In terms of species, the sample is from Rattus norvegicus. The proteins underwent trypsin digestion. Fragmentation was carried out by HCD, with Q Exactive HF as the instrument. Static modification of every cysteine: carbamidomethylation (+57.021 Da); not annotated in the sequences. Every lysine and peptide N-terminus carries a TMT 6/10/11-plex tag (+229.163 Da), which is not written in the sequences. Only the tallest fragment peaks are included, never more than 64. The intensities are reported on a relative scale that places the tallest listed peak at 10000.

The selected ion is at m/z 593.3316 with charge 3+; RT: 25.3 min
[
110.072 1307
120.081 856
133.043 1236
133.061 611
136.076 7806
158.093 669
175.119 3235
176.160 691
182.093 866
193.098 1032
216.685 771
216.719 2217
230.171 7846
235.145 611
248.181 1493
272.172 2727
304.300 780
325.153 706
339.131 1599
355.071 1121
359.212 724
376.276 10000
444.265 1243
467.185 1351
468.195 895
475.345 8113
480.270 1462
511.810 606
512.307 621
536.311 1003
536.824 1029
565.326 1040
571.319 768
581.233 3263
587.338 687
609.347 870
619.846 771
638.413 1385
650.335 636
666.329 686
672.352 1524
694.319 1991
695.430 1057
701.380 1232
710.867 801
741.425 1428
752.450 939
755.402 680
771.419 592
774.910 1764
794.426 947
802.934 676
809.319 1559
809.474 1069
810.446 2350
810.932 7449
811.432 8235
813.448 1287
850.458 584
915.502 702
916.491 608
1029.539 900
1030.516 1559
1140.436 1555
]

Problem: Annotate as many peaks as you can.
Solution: imm F (120.081), imm C(cam) (133.043), imm Y (136.076), intact tag (230.171), y1 (376.276), y4²⁺ (511.810), a2 (512.307), y2 (536.311), y6²⁺ (619.846), y7²⁺ (701.380)

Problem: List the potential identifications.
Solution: {"FYSEKECK": 0.98}

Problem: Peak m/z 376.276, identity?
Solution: mz=376.276; ion=y1; description=the last residue (K), charge 1+